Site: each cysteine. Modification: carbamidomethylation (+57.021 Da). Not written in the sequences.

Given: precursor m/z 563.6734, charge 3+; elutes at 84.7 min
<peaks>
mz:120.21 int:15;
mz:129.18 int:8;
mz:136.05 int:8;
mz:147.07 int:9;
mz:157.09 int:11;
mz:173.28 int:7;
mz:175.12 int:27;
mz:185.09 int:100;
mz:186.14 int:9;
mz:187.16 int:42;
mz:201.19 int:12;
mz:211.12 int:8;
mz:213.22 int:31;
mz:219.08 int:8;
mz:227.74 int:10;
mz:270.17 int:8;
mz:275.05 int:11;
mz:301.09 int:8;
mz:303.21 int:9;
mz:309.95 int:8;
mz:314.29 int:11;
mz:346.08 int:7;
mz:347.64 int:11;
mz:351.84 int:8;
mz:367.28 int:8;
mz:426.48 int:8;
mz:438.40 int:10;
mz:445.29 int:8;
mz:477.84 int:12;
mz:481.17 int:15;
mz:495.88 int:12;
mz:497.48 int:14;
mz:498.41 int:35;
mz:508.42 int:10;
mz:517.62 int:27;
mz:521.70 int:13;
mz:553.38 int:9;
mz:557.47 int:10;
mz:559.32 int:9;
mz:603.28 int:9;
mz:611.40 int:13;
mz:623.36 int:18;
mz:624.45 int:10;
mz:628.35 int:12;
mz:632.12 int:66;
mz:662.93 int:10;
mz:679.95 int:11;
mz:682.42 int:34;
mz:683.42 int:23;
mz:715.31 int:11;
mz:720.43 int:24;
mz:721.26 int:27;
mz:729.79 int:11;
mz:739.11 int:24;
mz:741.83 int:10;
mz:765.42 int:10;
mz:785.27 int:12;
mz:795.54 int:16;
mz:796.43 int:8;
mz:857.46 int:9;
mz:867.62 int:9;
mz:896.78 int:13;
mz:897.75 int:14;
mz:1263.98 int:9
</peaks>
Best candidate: LVTIGGDHTIALPLLR 0.99
Chemical formula: C77H133N21O21 | Calculated mass: 1687.9985 Da | Precursor error: -0.1 ppm | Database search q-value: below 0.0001 | Protein match: Agmatinase (MSMEI_4349, I7GDH8) | Location: 121-136 | Organism: Mycolicibacterium smegmatis | Stretches of unproven order: L1-V2, G6-D7, H8-T9
Fragment assignments: y1-H2O = 157.09, y1 = 175.12, a2 = 185.09, y3²⁺ = 201.19, b2 = 213.22, y2-H2O = 270.17, b3 = 314.29, y4 = 498.41, y9-H2O²⁺ = 508.42, y9²⁺ = 517.62, y11²⁺ = 603.28, y5 = 611.40, a7 = 628.35, y12²⁺ = 632.12, y6 = 682.42, y14²⁺ = 739.11, y7 = 795.54, y7 isotope = 796.43

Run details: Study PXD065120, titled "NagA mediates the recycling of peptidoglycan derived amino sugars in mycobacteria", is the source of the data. Source species: Mycolicibacterium smegmatis. Conditions of this sample: material: whole cells; medium: Middlebrook 7H9; time: mid-exponential phase (OD600 0.8); genotype: wild type. The digest was prepared with trypsin. Mass spectrometer: Orbitrap Fusion. Fragment m/z values are accurate only to about 0.5.